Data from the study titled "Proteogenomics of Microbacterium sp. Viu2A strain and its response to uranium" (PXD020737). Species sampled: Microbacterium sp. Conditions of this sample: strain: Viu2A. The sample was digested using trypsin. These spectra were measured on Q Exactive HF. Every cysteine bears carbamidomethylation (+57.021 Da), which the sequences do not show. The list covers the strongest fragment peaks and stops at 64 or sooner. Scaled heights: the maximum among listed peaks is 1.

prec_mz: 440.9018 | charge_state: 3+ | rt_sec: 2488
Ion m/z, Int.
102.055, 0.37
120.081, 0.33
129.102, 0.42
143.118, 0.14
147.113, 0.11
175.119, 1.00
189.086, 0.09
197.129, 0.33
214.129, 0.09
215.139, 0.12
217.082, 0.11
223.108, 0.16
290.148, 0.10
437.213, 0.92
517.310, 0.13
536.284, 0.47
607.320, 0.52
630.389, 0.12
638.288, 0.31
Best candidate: AKAAGVSEAVFDR (90%)
Modifications: none
Chemical formula: C57H93N17O19
Calculated mass: 1319.6834 Da
Error: +0.2 ppm
Explained intensity: 67%
Bond coverage: 5 of 12
Observed mass: 1319.684 Da
Ions assigned: 175.12 = y1, 290.15 = y2, 437.21 = y3, 536.28 = y4, 607.32 = y5, 189.09 = internal SE-CO, 217.08 = internal SE, 102.06 = imm(E), 120.08 = imm(F)